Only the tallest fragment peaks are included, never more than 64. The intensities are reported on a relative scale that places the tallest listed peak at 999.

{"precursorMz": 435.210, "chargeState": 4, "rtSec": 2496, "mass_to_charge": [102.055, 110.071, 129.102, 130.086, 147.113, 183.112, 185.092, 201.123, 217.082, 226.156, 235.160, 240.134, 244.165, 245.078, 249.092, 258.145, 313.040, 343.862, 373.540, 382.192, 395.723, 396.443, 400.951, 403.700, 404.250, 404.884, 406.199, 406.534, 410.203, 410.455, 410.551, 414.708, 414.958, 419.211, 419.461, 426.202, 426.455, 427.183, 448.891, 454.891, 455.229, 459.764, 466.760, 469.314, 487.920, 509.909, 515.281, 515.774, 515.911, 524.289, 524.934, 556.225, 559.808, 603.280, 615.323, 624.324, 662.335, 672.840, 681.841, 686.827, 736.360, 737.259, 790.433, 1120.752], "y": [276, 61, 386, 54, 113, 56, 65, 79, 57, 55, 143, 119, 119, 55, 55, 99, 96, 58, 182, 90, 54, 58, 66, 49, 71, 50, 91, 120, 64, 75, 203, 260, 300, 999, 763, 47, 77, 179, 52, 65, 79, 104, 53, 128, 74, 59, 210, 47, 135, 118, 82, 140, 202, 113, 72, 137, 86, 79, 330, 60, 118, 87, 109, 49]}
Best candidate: M(ox)EVDEAEKKEEKEK
Reliability: high, 99%
Chemical formula: C71H120N18O30S | Explained intensity: 61% | Protein: 26S proteasome non-ATPase regulatory subunit 1 (PSMD1, Q99460) | Position in protein: 854-867 | Precursor neutral mass: 1736.811 Da
Peaks accounted for: y1 = 147.113, y3 = 404.250, y5 = 662.335, y6 = 790.433, y6++ = 395.723, y7++ = 459.764, y8++ = 524.289, y9++ = 559.808, y9+++ = 373.540, y10++ = 624.324, y11++ = 681.841, y11+++ = 454.891, y12+++ = 487.920, b10++ = 603.280, y1-H2O = 129.102, y1-NH3 = 130.086, y2-H2O = 258.145, y4-H2O = 515.281, y8-NH3++ = 515.774, y10-H2O++ = 615.323, y11-H2O++ = 672.840, b4-CH4SO = 427.183, b5-CH4SO = 556.225, a2 = 249.092, p-CH4SO++++ = 419.211, imm E = 102.055, p-CH4SO++++ isotope = 419.461, y11+++ isotope = 455.229

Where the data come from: Sample: Homo sapiens. Digested with trypsin. These are HCD spectra.